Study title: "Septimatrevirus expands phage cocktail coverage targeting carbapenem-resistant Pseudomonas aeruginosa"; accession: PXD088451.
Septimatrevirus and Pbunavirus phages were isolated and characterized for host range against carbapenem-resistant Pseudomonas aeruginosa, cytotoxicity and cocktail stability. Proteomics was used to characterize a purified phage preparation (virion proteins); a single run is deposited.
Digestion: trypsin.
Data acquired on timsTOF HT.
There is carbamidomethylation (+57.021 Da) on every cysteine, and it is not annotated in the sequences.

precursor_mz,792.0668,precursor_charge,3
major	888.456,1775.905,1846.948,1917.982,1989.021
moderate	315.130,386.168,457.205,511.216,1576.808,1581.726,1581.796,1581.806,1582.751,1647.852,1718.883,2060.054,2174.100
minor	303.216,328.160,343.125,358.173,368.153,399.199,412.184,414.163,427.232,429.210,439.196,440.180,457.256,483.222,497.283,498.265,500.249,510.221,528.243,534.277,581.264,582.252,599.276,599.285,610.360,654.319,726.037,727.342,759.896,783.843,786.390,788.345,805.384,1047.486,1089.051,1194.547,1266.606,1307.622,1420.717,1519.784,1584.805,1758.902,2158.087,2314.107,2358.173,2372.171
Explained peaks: {"303.22": "y2", "805.38": "y7", "1047.49": "y9", "1194.55": "y10", "1307.62": "y11", "654.32": "y11²⁺", "1420.72": "y12", "1519.78": "y13", "1576.81": "y14", "1647.85": "y15", "1718.88": "y16", "1775.91": "y17", "888.46": "y17²⁺", "1846.95": "y18", "1917.98": "y19", "1989.02": "y20", "2060.05": "y21", "2174.10": "y22", "315.13": "b3", "386.17": "b4", "457.21": "b5", "528.24": "b6", "599.28": "b7", "727.34": "b9", "788.35": "y7-NH3", "368.15": "b4-H2O", "439.20": "b5-H2O", "440.18": "b5-NH3", "511.22": "b6-NH3", "581.26": "b7-H2O", "582.25": "b7-NH3", "358.17": "a4", "429.21": "a5", "500.25": "a6", "786.39": "prec-NH3³⁺", "328.16": "NAAA internal"}
First choice: AENAAAAGAAGVIIFNQGNTDDRK
Confidence: near certain
Modified residues: none | Mass error: +4.7 ppm | Share of listed intensity explained: 81% | Neutral mass: 2373.179 Da | Order not shown by the fragments: A1-E2, N16-Q17, G18-D22, R23-K24